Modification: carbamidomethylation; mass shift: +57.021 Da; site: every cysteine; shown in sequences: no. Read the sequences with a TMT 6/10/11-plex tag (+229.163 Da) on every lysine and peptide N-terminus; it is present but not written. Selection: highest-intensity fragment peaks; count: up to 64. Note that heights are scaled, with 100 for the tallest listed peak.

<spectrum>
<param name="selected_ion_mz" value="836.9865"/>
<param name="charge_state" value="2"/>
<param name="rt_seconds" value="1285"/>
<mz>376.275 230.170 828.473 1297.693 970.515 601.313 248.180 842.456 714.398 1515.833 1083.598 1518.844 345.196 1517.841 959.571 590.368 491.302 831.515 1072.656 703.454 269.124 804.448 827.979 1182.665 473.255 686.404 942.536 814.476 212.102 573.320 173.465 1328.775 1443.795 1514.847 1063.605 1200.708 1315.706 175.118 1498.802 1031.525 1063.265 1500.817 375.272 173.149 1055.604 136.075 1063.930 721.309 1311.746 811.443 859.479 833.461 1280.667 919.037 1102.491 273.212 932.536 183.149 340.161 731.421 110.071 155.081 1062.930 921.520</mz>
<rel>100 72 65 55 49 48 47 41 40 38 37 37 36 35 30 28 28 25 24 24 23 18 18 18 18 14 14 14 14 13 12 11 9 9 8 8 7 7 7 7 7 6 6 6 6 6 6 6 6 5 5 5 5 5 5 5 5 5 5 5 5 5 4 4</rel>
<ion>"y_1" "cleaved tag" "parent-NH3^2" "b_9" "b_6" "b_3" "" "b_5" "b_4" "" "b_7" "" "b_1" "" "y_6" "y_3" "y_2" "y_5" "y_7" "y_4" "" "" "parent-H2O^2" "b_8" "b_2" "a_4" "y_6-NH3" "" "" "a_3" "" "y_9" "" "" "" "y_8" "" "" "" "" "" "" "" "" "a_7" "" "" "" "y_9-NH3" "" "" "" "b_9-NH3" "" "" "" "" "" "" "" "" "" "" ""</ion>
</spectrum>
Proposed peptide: DQQLQQIVDK
ID confidence: very high
Modifications: only the fixed ones | Elemental formula: C67[13C]8H127N17[15N]2O23 | Calculated mass: 1671.9561 Da | Precursor mass error: +1.4 ppm | Share of listed intensity explained: 67% | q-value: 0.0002 | Protein match: Calcineurin subunit B (CTHT_0067720, G0SGV6) | Taxon: Chaetomium thermophilum

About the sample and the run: The sample was obtained from Thermochaetoides thermophila. The sample: strain: CGMCC 3.17990; material: mycelium; medium: CCM medium; time: 3 days growth; temperature: 30, 50 and 55 °C mixed in one TMT set; fraction: 15. The digesting enzyme was trypsin. Acquisition: HCD on Q Exactive Plus.